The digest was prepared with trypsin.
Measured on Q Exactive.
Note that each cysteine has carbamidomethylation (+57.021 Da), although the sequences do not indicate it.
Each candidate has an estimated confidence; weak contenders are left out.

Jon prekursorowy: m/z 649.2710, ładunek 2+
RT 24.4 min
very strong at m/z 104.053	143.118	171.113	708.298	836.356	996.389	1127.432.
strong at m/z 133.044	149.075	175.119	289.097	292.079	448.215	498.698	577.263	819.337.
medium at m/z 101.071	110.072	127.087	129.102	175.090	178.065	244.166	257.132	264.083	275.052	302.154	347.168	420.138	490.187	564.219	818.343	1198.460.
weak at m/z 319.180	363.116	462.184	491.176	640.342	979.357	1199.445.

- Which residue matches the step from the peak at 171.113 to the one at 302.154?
  Delta = 131.041; match: methionine (M) (residue mass 131.040).

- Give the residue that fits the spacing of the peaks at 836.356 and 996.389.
  The residue matching the gap of 160.033 is cysteine (C) with carbamidomethylation, residue mass 160.031.

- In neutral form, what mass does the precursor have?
  That works out to 1296.527 Da: (m/z − 1.00728) × 2.

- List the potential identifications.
  VAMCQMETGDR
How sure: 0.99
Other contenders: none

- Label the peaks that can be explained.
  {"101.071": "immonium Q", "104.053": "immonium M", "133.044": "immonium C(cam)", "143.118": "a2", "171.113": "b2", "175.119": "y1", "264.083": "internal-MC-CO", "289.097": "internal-CQ", "292.079": "internal-MC", "302.154": "b3", "347.168": "y3", "363.116": "internal-AMC", "420.138": "internal-MCQ", "448.215": "y4", "462.184": "b4", "490.187": "y8-NH3²⁺", "491.176": "internal-AMCQ", "498.698": "y8²⁺", "564.219": "y9²⁺", "577.263": "y5", "708.298": "y6", "818.343": "y7-H2O", "819.337": "y7-NH3", "836.356": "y7", "979.357": "y8-NH3", "996.389": "y8", "1127.432": "y9", "1198.460": "y10"}

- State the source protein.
  Murein endopeptidase, Metallo peptidase, MEROPS family M74 (Pden_2659, A1B5F2), residues 193 to 203.